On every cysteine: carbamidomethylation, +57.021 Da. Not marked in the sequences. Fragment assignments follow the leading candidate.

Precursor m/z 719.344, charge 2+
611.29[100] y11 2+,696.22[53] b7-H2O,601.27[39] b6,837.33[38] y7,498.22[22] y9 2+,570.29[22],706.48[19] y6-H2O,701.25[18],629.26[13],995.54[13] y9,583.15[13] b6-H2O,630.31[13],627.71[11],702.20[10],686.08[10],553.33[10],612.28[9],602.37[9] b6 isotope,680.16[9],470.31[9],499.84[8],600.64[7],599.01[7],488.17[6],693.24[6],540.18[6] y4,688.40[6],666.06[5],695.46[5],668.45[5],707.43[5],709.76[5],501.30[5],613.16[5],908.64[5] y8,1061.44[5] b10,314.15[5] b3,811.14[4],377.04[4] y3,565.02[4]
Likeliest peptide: TDPESAIPSYTTR
Assignment confidence: high
Close rivals: none
PTMs: none
Theoretical neutral mass: 1436.6783 Da
Share of listed intensity explained: 60%
Bond coverage: 7 of 12
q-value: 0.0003
Species: Oryza sativa
Observed mass: 1436.673 Da

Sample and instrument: The biological material was derived from Oryza sativa. Shotgun proteogenomics of undifferentiated cultured rice cells to build a proteome database that maps peptides to the rice genome and finds novel gene features. Tryptic digests were analysed unfractionated or after strong cation exchange or isoelectric focusing fractionation. Sample conditions: material: undifferentiated cultured cells; extract: tryptic digest; fraction: IEF fraction 1. Proteins were cut into peptides with trypsin. Spectra were acquired on LTQ Orbitrap. MS2 resolution: low (0.5 m/z tolerance).